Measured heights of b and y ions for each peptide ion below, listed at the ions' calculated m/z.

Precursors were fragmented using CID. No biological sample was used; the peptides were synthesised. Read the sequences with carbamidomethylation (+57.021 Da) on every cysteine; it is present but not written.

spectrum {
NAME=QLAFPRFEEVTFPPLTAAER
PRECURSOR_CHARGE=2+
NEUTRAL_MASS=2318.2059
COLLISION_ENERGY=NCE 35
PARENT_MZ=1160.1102
peak_mz	INTENSITY	annotation
446.236	39	y4
460.255	36	b4
547.283	56	y5
557.308	9	b5
601.332	17	y11++
609.319	38	b10++
659.843	20	b11++
660.367	50	y6
713.409	87	b6
730.375	19	y13++
733.377	33	b12++
757.420	59	y7
830.430	31	b14++
854.473	999	y8
860.478	50	b7
881.960	43	y15++
930.486	432	y16++
937.496	38	b16++
973.015	192	b17++
989.520	315	b8
1001.541	284	y9
1004.020	155	y17++
1008.533	77	b18++
1039.539	191	y18++
1073.054	23	b19++
1096.081	370	y19++
1102.589	487	y10
1118.563	500	b9
1201.658	725	y11
1217.631	32	b10
1318.679	57	b11
1330.700	499	y12
1459.743	186	y13
1465.747	588	b12
1562.800	71	b13
1606.811	239	y14
1659.853	7	b14
1762.912	12	y15
1772.937	45	b15
1859.965	10	y16
1873.985	20	b16
}

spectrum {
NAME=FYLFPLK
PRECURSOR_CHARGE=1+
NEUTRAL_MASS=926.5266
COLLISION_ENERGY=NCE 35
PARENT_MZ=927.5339
peak_mz	INTENSITY	annotation
311.139	129	b2
357.250	999	y3
424.223	272	b3
504.318	364	y4
571.292	139	b4
617.402	183	y5
668.344	114	b5
780.465	45	y6
781.428	248	b6
}

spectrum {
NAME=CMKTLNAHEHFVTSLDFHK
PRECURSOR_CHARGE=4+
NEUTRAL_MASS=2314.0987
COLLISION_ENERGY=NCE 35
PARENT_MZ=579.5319
peak_mz	INTENSITY	annotation
216.124	53	y3++
220.455	5	y5+++
261.114	18	b4++
273.637	38	y4++
283.148	18	y7+++
284.172	57	y2
292.078	27	b2
316.171	38	y8+++
317.656	19	b5++
319.486	16	b8+++
330.179	62	y5++
365.194	12	y9+++
373.695	85	y6++
374.678	35	b6++
408.187	37	b10+++
410.196	23	b7++
420.173	28	b3
424.219	290	y7++
431.240	187	y3
453.895	16	y11+++
457.210	403	b11+++
473.753	120	y8++
478.726	59	b8++
490.232	536	b12+++
499.581	75	y12+++
521.221	37	b4
523.260	119	y13+++
523.915	330	b13+++
543.247	210	b9++
546.267	359	y4
547.287	415	y9++
552.926	243	b14+++
561.274	379	y14+++
590.620	57	b15+++
598.969	65	y15+++
611.776	729	b10++
628.963	313	b16+++
632.651	47	y16+++
634.305	20	b5
659.351	182	y5
675.350	110	y17+++
680.338	89	y11++
685.311	999	b11++
723.672	109	b18+++
734.845	408	b12++
746.383	343	y6
748.348	188	b6
784.386	92	y13++
785.369	176	b13++
819.385	125	b7
828.885	75	b14++
847.431	784	y7
885.427	23	b15++
897.950	8	y15++
942.940	102	b16++
946.499	50	y8
948.474	16	y16++
956.444	15	b8
1012.521	24	y17++
1016.474	67	b17++
1078.041	3	y18++
1085.487	10	b9
1093.568	2	y9
1230.627	1	y10
}

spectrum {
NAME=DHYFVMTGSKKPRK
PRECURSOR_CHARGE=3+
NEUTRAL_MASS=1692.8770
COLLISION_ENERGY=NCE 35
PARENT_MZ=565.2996
peak_mz	INTENSITY	annotation
253.093	207	b2
264.684	7	y4++
282.116	1	b4++
303.214	2	y2
328.732	10	y5++
372.248	12	y6++
397.171	5	b6++
400.267	94	y3
416.156	132	b3
447.694	5	b7++
451.283	40	y8++
476.205	9	b8++
516.803	370	y9++
528.362	87	y4
566.337	4	y10++
639.871	488	y11++
647.816	13	b11++
656.457	20	y5
662.293	23	b5
696.342	5	b12++
721.403	999	y12++
743.489	19	y6
774.393	86	b13++
789.932	4	y13++
793.334	15	b6
800.510	28	y7
894.381	5	b7
901.558	21	y8
951.403	3	b8
1032.598	7	y9
1038.435	6	b9
1131.667	3	y10
1166.530	5	b10
1294.625	1	b11
}

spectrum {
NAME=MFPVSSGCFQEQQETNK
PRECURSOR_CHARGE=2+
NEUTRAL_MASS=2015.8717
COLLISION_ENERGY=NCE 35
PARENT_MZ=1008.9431
peak_mz	INTENSITY	annotation
362.203	115	y3
376.169	67	b3
475.237	128	b4
491.246	162	y4
502.736	7	y8++
562.269	93	b5
576.270	4	y9++
619.305	249	y5
649.301	76	b6
656.285	10	y10++
684.796	7	y11++
706.323	45	b7
728.312	17	y12++
747.363	282	y6
771.828	309	y13++
821.362	22	y14++
866.354	102	b8
876.406	470	y7
1013.422	14	b9
1141.480	178	b10
1151.533	321	y9
1270.523	205	b11
1311.563	235	y10
1368.585	642	y11
1398.582	214	b12
1455.617	599	y12
1526.640	205	b13
1542.649	999	y13
1641.717	79	y14
1655.683	197	b14
1738.770	210	y15
1756.731	87	b15
1870.773	43	b16
1885.839	1	y16
}

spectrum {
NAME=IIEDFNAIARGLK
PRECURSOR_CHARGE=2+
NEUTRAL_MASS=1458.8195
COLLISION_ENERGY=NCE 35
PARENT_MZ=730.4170
peak_mz	INTENSITY	annotation
227.175	142	b2
260.197	34	y2
317.218	126	y3
329.224	31	y6++
356.218	69	b3
364.742	16	y7++
421.764	38	y8++
471.245	216	b4
473.319	239	y4
495.298	699	y9++
544.357	799	y5
552.812	635	y10++
572.311	96	b10++
600.822	440	b11++
617.333	994	y11++
618.313	595	b5
657.364	645	b12++
657.441	645	y6
673.875	925	y12++
728.478	1	y7
732.356	17	b6
803.393	207	b7
842.521	759	y8
916.477	88	b8
987.515	42	b9
989.589	999	y9
1104.616	554	y10
1143.616	243	b10
1200.637	232	b11
1233.659	937	y11
1313.721	581	b12
1346.743	36	y12
}

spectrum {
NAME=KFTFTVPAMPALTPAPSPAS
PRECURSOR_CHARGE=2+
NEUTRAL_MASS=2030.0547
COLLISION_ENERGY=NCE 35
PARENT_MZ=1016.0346
peak_mz	INTENSITY	annotation
274.140	1	y3
361.172	7	y4
377.218	9	b3
458.225	182	y5
524.287	19	b4
529.262	18	y6
596.315	7	b11++
625.334	23	b5
626.314	427	y7
703.381	4	b13++
724.403	679	b6
727.362	225	y8
751.907	5	b14++
787.426	7	b15++
821.456	11	b7
835.952	4	b16++
840.446	45	y9
879.468	14	b17++
892.493	71	b8
911.483	36	y10
963.513	74	b19++
1008.536	54	y11
1023.533	154	b9
1120.586	11	b10
1139.577	64	y12
1191.623	35	b11
1210.614	16	y13
1304.707	210	b12
1307.666	999	y14
1405.755	424	b13
1406.735	222	y15
1502.808	7	b14
1507.782	12	y16
1573.845	240	b15
1654.851	5	y17
1670.897	1	b16
1755.899	4	y18
1757.929	38	b17
1902.967	1	y19
}

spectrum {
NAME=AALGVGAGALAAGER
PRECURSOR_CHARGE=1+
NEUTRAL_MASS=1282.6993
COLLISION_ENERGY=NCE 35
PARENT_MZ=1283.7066
peak_mz	INTENSITY	annotation
361.183	45	y3
412.255	63	b5
432.220	218	y4
469.277	111	b6
503.257	259	y5
540.314	111	b7
597.336	336	b8
616.341	254	y6
668.373	490	b9
687.378	257	y7
744.400	452	y8
781.457	418	b10
815.437	510	y9
852.494	419	b11
872.458	758	y10
923.531	325	b12
971.527	493	y11
980.552	122	b13
1028.548	999	y12
1109.595	410	b14
1141.632	999	y13
1212.670	243	y14
}

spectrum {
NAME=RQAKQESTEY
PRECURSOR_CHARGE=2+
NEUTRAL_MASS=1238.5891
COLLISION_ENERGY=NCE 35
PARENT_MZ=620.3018
peak_mz	INTENSITY	annotation
182.081	14	y1
285.167	115	b2
306.682	25	b5++
311.124	23	y2
356.204	150	b3
371.204	63	b6++
412.171	52	y3
414.720	46	b7++
442.703	35	y7++
465.244	184	b8++
484.299	250	b4
499.203	226	y4
529.765	999	b9++
542.251	30	y9++
612.358	628	b5
628.246	13	y5
741.400	224	b6
756.305	9	y6
828.432	154	b7
884.400	14	y7
929.480	136	b8
1083.495	8	y9
}